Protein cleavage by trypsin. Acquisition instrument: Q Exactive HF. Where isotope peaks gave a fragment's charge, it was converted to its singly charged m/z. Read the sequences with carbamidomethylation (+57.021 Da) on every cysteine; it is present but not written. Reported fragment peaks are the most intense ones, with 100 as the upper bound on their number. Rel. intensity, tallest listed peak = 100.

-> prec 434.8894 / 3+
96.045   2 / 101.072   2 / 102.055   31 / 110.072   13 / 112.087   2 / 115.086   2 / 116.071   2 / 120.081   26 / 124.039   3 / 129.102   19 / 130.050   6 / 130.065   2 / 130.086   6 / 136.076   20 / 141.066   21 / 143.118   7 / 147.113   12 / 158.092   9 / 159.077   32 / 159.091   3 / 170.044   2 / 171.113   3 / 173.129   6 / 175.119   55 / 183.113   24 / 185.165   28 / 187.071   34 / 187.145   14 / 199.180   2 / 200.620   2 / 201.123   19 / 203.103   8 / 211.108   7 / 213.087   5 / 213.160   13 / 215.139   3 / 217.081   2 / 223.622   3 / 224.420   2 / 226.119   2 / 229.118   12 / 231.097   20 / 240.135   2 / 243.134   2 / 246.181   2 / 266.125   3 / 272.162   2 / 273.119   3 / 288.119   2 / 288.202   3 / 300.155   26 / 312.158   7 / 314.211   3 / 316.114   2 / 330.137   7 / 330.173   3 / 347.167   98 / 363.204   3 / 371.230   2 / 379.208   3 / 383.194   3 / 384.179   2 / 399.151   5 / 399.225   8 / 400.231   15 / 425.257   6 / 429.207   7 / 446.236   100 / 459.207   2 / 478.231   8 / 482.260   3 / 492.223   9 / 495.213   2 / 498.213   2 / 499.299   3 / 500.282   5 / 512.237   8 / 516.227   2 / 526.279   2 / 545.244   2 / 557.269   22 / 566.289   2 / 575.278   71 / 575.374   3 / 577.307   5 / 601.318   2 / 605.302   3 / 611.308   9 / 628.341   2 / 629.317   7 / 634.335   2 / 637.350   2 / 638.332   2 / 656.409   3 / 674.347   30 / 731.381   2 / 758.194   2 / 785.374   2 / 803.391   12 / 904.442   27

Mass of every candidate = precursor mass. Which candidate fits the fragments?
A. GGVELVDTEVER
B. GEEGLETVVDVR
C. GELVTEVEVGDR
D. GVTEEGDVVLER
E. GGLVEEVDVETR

(C)

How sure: secure
Peak labels: 175.119 = y1 | 347.167 = y3 | 446.236 = y4 | 223.622 = y4 2+ | 575.278 = y5 | 674.347 = y6 | 803.391 = y7 | 904.442 = y8 | 187.071 = b2 | 300.155 = b3 | 399.225 = b4 | 629.317 = b6 | 158.092 = y1-NH3 | 273.119 = y2-NH3 | 330.137 = y3-NH3 | 557.269 = y5-H2O | 785.374 = y7-H2O | 482.260 = b5-H2O | 611.308 = b6-H2O | 159.077 = a2 | 272.162 = a3 | 371.230 = a4 | 601.318 = a6 | 173.129 = internal VT-CO | 183.113 = internal VT-H2O | 185.165 = internal LV-CO | 201.123 = internal VT | 203.103 = internal TE-CO | 211.108 = internal EV-H2O | 213.087 = internal TE-H2O | 213.160 = internal LV | 215.139 = internal EL-CO | 229.118 = internal EV | 231.097 = internal TE | 243.134 = internal EL | 459.207 = internal TEVE | 102.055 = imm E | 112.087 = imm R-NH3